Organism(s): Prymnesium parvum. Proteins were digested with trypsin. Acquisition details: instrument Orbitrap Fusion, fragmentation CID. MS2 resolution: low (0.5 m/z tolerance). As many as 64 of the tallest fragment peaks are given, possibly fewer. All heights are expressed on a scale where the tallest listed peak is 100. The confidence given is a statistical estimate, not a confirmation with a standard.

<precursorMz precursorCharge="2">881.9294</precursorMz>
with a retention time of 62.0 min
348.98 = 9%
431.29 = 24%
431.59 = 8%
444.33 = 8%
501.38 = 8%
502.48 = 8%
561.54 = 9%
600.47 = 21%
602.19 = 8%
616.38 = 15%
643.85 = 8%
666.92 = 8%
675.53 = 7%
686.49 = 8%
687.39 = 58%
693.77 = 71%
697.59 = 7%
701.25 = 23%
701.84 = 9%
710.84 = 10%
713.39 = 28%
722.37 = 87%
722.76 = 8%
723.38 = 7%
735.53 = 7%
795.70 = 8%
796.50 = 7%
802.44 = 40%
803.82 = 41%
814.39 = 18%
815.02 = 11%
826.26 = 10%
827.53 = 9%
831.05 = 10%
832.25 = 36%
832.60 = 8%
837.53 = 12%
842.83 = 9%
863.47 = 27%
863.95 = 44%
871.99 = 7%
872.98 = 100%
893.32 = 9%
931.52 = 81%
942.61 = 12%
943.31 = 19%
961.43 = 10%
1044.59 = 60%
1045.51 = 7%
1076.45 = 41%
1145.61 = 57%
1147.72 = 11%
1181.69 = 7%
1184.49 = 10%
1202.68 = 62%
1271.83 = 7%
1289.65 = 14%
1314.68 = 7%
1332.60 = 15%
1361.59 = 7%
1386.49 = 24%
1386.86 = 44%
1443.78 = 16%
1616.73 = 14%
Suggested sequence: VGYGPSGTLEDANAGQVK (0.99)
PTMs: none; Elemental formula: C75H119N21O28; Calculated monoisotopic mass: 1761.8533 Da; Precursor error: -5.2 ppm; Bond coverage: 13 of 17; Protein: Peptidyl-prolyl cis-trans isomerase (AB1Y20_010174, A0AB34K772); Organism: Prymnesium parvum
Ion assignments:
348.98 = 9% unknown
431.29 = 24% y4
431.59 = 8% unknown
444.33 = 8% unknown
501.38 = 8% unknown
502.48 = 8% unknown
561.54 = 9% unknown
600.47 = 21% unknown
602.19 = 8% unknown
616.38 = 15% y6
643.85 = 8% unknown
666.92 = 8% unknown
675.53 = 7% unknown
686.49 = 8% unknown
687.39 = 58% y7
693.77 = 71% y14^2+
697.59 = 7% unknown
701.25 = 23% b8-H2O
701.84 = 9% unknown
710.84 = 10% unknown
713.39 = 28% y15-H2O^2+
722.37 = 87% y15^2+
722.76 = 8% unknown
723.38 = 7% unknown
735.53 = 7% unknown
795.70 = 8% unknown
796.50 = 7% unknown
802.44 = 40% y8
803.82 = 41% y16^2+
814.39 = 18% b9-H2O
815.02 = 11% unknown
826.26 = 10% unknown
827.53 = 9% unknown
831.05 = 10% unknown
832.25 = 36% unknown
832.60 = 8% unknown
837.53 = 12% unknown
842.83 = 9% unknown
863.47 = 27% unknown
863.95 = 44% unknown
871.99 = 7% unknown
872.98 = 100% parent-H2O^2+
893.32 = 9% unknown
931.52 = 81% y9
942.61 = 12% unknown
943.31 = 19% unknown
961.43 = 10% b10
1044.59 = 60% y10
1045.51 = 7% y10 13C
1076.45 = 41% b11
1145.61 = 57% y11
1147.72 = 11% unknown
1181.69 = 7% unknown
1184.49 = 10% unknown
1202.68 = 62% y12
1271.83 = 7% unknown
1289.65 = 14% y13
1314.68 = 7% b14-H2O
1332.60 = 15% b14
1361.59 = 7% a15
1386.49 = 24% unknown
1386.86 = 44% y14
1443.78 = 16% y15
1616.73 = 14% b17